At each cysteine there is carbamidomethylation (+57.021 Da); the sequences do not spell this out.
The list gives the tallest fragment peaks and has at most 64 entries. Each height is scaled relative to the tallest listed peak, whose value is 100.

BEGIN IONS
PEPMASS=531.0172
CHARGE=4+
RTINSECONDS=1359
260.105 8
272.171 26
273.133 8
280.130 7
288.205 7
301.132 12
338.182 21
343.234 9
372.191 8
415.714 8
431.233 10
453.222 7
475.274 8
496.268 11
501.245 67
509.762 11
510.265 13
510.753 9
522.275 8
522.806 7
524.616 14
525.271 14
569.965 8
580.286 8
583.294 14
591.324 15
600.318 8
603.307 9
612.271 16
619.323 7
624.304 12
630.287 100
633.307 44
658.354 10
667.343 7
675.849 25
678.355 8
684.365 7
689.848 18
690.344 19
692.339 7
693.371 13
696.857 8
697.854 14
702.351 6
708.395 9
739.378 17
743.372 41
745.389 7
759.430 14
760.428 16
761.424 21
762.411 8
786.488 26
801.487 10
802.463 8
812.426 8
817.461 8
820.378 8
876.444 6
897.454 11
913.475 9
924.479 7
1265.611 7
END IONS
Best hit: LKGEGKEYDSTGLLEYYR [fairly high, 90%]
Molecular formula: C95H145N23O32; Precursor error: -1.4 ppm; Intensity explained: 41%; Measured neutral mass: 2120.040 Da; Residues the ladder does not order: L1-D9, S10-T11, Y17-R18
Ion assignments:
338.182  y2
501.245  y3
630.287  y4
743.372  y5
372.191  y5 2+
913.475  y7
510.753  b9 2+
1265.611  b12
633.307  b12 2+
689.848  b13 2+
612.271  y4-H2O
624.304  b12-H2O 2+
690.344  b13 2+ iso1

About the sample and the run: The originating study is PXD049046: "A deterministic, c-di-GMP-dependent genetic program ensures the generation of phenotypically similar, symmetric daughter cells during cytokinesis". The analysed material came from Myxococcus xanthus. The study asks how the diguanylate cyclase DmxA is recruited to the cell division site in Myxococcus xanthus and how its cytokinesis-timed c-di-GMP burst yields phenotypically similar daughter cells. Proximity labelling with miniTurbo-tagged baits (DmxA, FtsK) versus an sfGFP-miniTurbo control was used in cephalexin-treated cells to find divisome partners. Recorded for this sample: material: cells; treatment: biotin 100 µM and cephalexin 35 µg/ml; time: 4 h; medium: 1% CTT liquid medium; extract: streptavidin enrichment of biotinylated proteins, on-bead tryptic digest. Protease used: trypsin. Fragment spectra were generated by HCD and measured on Orbitrap Exploris 480.